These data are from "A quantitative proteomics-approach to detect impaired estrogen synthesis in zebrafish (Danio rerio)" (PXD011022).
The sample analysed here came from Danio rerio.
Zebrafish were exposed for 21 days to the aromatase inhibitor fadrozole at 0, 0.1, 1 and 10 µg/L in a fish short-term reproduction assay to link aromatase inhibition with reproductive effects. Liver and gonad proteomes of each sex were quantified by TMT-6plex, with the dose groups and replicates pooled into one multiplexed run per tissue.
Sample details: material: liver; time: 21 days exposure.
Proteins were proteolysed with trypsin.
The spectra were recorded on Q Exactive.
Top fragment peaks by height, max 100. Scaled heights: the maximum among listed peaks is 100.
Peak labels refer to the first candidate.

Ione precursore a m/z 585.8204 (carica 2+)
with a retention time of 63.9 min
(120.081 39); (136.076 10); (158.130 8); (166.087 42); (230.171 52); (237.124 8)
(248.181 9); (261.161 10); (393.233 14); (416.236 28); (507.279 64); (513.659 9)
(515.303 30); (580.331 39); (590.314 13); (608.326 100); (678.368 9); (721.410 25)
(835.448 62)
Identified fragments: y1 at 166.087 | y2 at 237.124 | b1 at 393.233 | b2 at 507.279 | b3 at 608.326 | b4 at 721.410 | b5 at 835.448 | b3-H2O at 590.314 | a3 at 580.331 | Imm-F at 120.081 | Imm-Y at 136.076 | intact tag at 230.171
Likeliest peptide: [TMT6plex]-YNTINVAF
Conf.: 99%
Mods: a TMT 6/10/11-plex tag on the N-terminus; Formula: C52[13C]4H84N11[15N]O15; Error: -1.8 ppm; Bond coverage: 7 of 7; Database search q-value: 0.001; Cleavage: one end was not made by the enzyme